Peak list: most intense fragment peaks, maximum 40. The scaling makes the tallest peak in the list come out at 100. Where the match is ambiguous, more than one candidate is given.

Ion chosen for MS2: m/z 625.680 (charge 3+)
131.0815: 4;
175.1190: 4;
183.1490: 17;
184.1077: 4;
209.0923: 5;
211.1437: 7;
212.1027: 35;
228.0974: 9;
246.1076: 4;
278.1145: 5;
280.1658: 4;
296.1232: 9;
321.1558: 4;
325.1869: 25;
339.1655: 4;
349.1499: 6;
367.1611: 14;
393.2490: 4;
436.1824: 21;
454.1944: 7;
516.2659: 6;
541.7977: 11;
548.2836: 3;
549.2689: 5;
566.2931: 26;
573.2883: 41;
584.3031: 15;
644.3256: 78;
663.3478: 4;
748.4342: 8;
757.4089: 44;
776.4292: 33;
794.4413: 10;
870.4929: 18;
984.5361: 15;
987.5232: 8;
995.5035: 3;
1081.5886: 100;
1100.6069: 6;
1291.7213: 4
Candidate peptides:
  QPSASIPIPNLLAGGHFR, 99%
Explained intensity: 87%; Cleavages seen: 9 of 17; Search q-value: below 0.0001; Protein: Tetratricopeptide repeat protein 15 (SMACR_01102, A0A8S8ZTX9); Protein positions: 168-185; Organism: Sordaria macrospora; Precursor neutral mass: 1874.018 Da; Order not fixed by the main ion series: Q1-I6, P7-I8, G15-F17
Peak labels: 175.1190 = y1, 183.1490 = int. IP-CO, 184.1077 = int. PN-CO, 209.0923 = b2-NH3, 211.1437 = int. IP, 212.1027 = int. PN, 228.0974 = int. SAS-H2O, 246.1076 = int. SAS, 296.1232 = b3-NH3, 325.1869 = int. IPN, 367.1611 = b4-NH3, 454.1944 = b5-NH3, 516.2659 = y4, 566.2931 = b6-H2O, 573.2883 = y5, 584.3031 = b6, 644.3256 = y6, 663.3478 = b7-H2O, 757.4089 = y7, 776.4292 = b8-H2O, 794.4413 = b8, 870.4929 = y8, 984.5361 = y9, 987.5232 = b10-H2O, 1081.5886 = y10, 1100.6069 = b11-H2O, 1291.7213 = y12

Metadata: The sample under study is from Sordaria macrospora. Experimental condition: strain: R19027 (wild type); genotype: wild type; genome: PRJNA391581; material: mycelium; time: 7 days; medium: BMM liquid medium; method: trypsin digestion, pH 8. The digestion used trypsin.